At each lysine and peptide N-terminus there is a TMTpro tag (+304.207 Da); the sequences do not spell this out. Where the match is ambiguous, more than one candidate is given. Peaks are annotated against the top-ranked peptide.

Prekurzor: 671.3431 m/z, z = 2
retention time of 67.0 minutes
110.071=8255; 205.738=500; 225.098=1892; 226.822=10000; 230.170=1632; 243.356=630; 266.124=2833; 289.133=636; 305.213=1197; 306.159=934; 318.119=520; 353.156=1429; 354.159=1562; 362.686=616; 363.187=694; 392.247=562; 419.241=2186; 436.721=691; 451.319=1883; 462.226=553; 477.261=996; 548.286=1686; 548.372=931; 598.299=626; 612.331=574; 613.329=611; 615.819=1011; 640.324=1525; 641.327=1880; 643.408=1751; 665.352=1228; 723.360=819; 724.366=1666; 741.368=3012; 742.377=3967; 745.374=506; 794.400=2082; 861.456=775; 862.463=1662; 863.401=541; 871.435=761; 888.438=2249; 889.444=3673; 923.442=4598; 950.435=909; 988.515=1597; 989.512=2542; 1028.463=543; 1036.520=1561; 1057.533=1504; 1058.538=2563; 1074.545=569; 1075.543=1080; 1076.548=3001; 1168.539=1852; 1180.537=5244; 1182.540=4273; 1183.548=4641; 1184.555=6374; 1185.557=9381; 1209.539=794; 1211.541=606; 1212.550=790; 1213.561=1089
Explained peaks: 923.442 [b5]; 419.241 [y3]; 794.400 [b4]; 548.286 [y4]; 1036.520 [b6]; 665.352 [b3]; 305.213 [tag ion]; 306.159 [y2]; 950.435 [y7]; 289.133 [y2-NH3]; 392.247 [b1]; 863.401 [y6]
Candidate: SSWEEIMR
Assignment confidence: likely
Also possible: nothing close

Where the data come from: Proteins were digested with trypsin. Instrument | Orbitrap Fusion Lumos.